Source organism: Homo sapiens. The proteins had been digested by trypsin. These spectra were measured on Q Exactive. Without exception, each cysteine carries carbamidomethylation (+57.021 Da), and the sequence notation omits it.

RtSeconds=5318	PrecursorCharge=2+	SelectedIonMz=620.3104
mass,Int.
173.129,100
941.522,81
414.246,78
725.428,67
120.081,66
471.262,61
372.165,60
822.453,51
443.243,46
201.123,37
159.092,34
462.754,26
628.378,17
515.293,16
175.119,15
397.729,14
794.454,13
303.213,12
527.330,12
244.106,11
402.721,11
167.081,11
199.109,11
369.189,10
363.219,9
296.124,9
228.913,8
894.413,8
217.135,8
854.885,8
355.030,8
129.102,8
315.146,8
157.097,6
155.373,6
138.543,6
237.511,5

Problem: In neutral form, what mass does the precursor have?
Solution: 1238.606 Da, from (m/z − 1.00728) × 2.

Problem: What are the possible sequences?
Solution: TVFS(+79.97)PTLPAAR
Match probability: 99%

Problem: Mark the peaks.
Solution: 175.119 = y1; 414.246 = y4; 527.330 = y5; 628.378 = y6; 725.428 = y7; 363.219 = y7++; 201.123 = b2; 794.454 = y8-H3PO4; 397.729 = y8-H3PO4++; 941.522 = y9-H3PO4; 471.262 = y9-H3PO4++; 173.129 = a2; 199.109 = internal PT; 120.081 = imm. F

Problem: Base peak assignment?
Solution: For m/z 173.129, the assignment is a2: the first 2 residues (TV), charge 1+, minus CO.

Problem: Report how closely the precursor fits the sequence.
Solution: Calculated m/z 620.3103 implies an error of +0.2 ppm.